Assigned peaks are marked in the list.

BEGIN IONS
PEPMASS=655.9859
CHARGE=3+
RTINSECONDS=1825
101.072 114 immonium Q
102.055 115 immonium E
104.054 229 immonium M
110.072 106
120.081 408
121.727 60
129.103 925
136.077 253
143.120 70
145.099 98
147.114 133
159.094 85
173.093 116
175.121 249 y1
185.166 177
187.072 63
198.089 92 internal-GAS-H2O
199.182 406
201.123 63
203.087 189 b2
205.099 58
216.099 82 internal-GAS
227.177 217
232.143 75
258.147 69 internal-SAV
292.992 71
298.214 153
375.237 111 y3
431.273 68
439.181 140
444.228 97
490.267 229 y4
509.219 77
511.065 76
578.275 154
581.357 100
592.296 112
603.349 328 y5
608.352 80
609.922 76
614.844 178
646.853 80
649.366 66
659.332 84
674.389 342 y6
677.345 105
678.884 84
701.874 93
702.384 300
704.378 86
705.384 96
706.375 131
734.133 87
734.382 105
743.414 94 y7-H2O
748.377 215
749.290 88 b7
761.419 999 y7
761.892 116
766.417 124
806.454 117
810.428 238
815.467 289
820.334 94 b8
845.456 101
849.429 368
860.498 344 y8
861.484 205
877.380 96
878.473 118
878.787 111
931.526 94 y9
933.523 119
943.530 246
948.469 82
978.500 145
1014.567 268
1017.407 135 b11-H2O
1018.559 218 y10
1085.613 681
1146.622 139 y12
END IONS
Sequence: MAMSAEQAGASAVSAIDTVR
Confidence: near certain, 99%
Monoisotopic mass: 1964.9296 Da; Share of listed intensity explained: 31%; Bond coverage: 12 of 19; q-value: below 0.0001; Protein match: Dihydroorotate dehydrogenase B (NAD(+)), catalytic subunit (DEACI_1593, A0A8S0X4N5); Protein positions: 177-196; Protein's organism: Acididesulfobacillus acetoxydans; Order not fixed by the main ion series: M1-A2, M3-Q7, G9-A10, T18-V19
Probably mixed in: LIAAQLDLEGIR/2 at m/z 656.39, with 227.177 b2, 298.214 b3, 702.384 y6, 815.467 y7, 943.530 y8, 1014.567 y9

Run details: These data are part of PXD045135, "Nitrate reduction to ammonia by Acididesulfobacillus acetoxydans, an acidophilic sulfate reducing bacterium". Sample origin: Acididesulfobacillus acetoxydans. Sample conditions: strain: DSM 29876; material: cells; medium: anoxic basal medium with glycerol and yeast extract; time: mid-exponential phase; treatment: nitrate as electron acceptor (20 mM nitrate). For digestion, trypsin was used. For these measurements the instrument was Orbitrap Exploris 480 and fragmentation was done by HCD.